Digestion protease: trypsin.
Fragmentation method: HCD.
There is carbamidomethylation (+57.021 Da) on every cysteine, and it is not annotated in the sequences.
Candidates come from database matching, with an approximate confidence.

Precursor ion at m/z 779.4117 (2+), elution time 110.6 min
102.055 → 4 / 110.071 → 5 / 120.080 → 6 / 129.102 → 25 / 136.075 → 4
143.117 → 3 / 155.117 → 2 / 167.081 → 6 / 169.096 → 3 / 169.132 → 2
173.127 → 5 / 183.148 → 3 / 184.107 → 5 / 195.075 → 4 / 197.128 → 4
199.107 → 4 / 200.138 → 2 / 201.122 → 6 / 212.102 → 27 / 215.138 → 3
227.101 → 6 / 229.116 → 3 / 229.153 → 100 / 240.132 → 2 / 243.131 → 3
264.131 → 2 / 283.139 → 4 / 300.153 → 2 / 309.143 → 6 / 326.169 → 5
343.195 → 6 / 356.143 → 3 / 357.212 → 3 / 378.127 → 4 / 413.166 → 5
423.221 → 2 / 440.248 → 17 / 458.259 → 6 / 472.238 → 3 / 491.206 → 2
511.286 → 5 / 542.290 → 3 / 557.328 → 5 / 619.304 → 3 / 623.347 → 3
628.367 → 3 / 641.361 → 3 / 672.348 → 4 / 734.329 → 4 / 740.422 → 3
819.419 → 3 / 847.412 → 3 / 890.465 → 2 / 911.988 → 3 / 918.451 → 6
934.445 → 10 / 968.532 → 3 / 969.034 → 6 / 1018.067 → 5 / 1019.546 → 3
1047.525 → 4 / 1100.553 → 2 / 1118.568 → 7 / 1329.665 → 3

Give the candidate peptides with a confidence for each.
SIKEVDFDIAPNPL
Confidence in the match: 0.99

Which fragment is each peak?
229.153 -> y2, 212.102 -> internal PN, 440.248 -> y4, 934.445 -> b8, 1118.568 -> b10, 458.259 -> b4, 201.122 -> b2, 343.195 -> y3, 120.080 -> immonium F, 184.107 -> internal PN-CO, 173.127 -> a2, 326.169 -> y3-NH3, 511.286 -> y5, 557.328 -> b5, 102.055 -> immonium E, 672.348 -> b6, 283.139 -> internal APN, 1047.525 -> b9, 378.127 -> internal DFD, 229.116 -> internal EV, 819.419 -> b7, 1329.665 -> b12, 472.238 -> internal KEVD, 357.212 -> internal KEV, 169.096 -> internal AP, 423.221 -> y4-NH3, 1100.553 -> y10, 300.153 -> internal DIA

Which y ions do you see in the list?
y2, y3, y4, y5 and y10.

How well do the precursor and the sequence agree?
The error is +0.1 ppm relative to the theoretical m/z of 779.4116.